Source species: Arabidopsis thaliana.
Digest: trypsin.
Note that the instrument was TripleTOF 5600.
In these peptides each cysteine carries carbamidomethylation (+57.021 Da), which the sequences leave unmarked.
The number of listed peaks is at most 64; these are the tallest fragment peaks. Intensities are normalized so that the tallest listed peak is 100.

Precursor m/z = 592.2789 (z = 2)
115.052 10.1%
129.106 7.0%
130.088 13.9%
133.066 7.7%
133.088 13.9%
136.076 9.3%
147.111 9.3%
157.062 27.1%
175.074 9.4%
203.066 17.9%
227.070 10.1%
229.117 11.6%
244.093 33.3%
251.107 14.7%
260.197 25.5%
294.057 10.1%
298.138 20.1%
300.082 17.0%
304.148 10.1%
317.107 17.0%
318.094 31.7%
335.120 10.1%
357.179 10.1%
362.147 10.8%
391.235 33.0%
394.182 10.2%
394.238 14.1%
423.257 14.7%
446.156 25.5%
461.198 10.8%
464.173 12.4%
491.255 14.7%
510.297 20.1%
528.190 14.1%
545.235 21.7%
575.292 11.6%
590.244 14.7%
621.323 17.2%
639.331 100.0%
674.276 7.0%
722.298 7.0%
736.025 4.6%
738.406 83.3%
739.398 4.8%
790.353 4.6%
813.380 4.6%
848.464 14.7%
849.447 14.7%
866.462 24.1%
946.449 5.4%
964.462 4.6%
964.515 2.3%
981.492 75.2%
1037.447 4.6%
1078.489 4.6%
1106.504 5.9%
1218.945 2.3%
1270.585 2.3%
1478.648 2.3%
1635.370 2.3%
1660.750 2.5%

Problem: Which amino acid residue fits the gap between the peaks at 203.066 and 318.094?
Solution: Gap: 115.028 | Match: aspartate (D) | Residue mass: 115.027

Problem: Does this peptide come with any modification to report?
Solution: Nope.

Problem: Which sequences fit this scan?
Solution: SDDQVESYIK
Chance of being right: 99%

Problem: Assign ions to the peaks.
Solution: y1-NH3 = 130.088 | Imm-Y = 136.076 | y1 = 147.111 | a2 = 175.074 | b2 = 203.066 | internal-VE = 229.117 | internal-DQ = 244.093 | y2 = 260.197 | b3-H2O = 300.082 | b3 = 318.094 | internal-QVE = 357.179 | y3 = 423.257 | b4 = 446.156 | y8++ = 491.255 | y4 = 510.297 | b5-NH3 = 528.190 | y5-H2O = 621.323 | y5 = 639.331 | y6 = 738.406 | y7-H2O = 848.464 | y7-NH3 = 849.447 | y7 = 866.462 | y8-NH3 = 964.462 | y8 = 981.492 | b9 = 1037.447 | y9-H2O = 1078.489